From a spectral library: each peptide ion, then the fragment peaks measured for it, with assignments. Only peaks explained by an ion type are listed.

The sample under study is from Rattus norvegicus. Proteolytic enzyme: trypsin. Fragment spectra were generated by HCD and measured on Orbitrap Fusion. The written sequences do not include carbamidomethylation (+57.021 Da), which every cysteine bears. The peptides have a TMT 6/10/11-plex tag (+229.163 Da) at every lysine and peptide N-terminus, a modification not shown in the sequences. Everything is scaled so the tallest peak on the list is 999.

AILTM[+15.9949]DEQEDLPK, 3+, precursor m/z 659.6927
230.170 698 tag ion
237.168 77 y2++
273.212 52 a1
301.207 196 b1
364.118 53 internal-TM[+15.9949]D
376.276 770 y1
386.297 69 a2
414.292 388 b2
473.329 999 y2
527.376 362 b3
586.412 117 y3
610.413 174 b4-H2O
628.423 232 b4
701.439 59 y4
826.487 142 b6-CH4SO
890.484 106 b6
955.532 57 b7-CH4SO
Match confidence: near certain, 99%

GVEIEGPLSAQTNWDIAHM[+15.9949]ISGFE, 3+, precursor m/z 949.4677
120.081 424 imm(F)
148.060 83 y1
155.081 42 internal-GP
159.076 33 internal-SA
159.092 67 imm(W)
201.123 28 internal-LS
209.103 73 internal-AH
216.098 30 internal-TN
230.170 123 tag ion
280.166 114 internal-PLS-H2O
284.124 33 internal-EGP
285.102 66 internal-HM[+15.9949]
287.192 73 b1
295.129 100 y2
298.176 47 internal-PLS
301.129 32 internal-NW
302.113 30 internal-WD
322.187 52 internal-IAH
356.139 64 internal-AHM[+15.9949]
358.266 98 a2
386.261 163 b2
416.156 34 internal-NWD
437.214 53 internal-DIAH
469.223 32 internal-IAHM[+15.9949]
487.308 115 a3
515.303 754 b3
517.204 36 internal-TNWD
600.392 117 a4
610.377 63 b4-H2O
628.387 443 b4
729.434 115 a5
739.419 31 b5-H2O
757.430 543 b5
772.362 62 y7-CH4SO
786.456 27 a6
796.440 90 b6-H2O
814.451 999 b6
911.503 61 b7
996.592 109 a8
1024.587 155 b8
1083.624 41 a9
1093.608 78 b9-H2O
1111.619 96 b9
1164.644 47 b10-H2O
1182.655 52 b10
1310.712 37 b11
Match confidence: near certain, 99%

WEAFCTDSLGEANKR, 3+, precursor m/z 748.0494
120.081 256 imm(F)
133.043 60 imm(C(cam))
159.092 75 imm(W)
175.119 260 y1
230.170 999 tag ion
359.232 136 y4++
388.255 100 a1
416.250 173 b1
508.807 65 y7++
515.347 62 y2-NH3
517.298 76 a2
545.293 432 b2
552.323 406 y8++
616.330 457 b3
629.394 81 y3-NH3
700.431 112 y4-NH3
717.458 82 y4
735.406 93 a4
740.375 82 y11++
763.399 345 b4
813.909 59 y12++
849.429 80 y13++
886.494 169 y6-NH3
903.521 151 y6
913.948 83 y14++
923.429 115 b5
1086.609 56 y8-NH3
1103.637 170 y8
1139.503 211 b7
1218.663 57 y9
1319.709 62 y10
Match confidence: near certain, 99%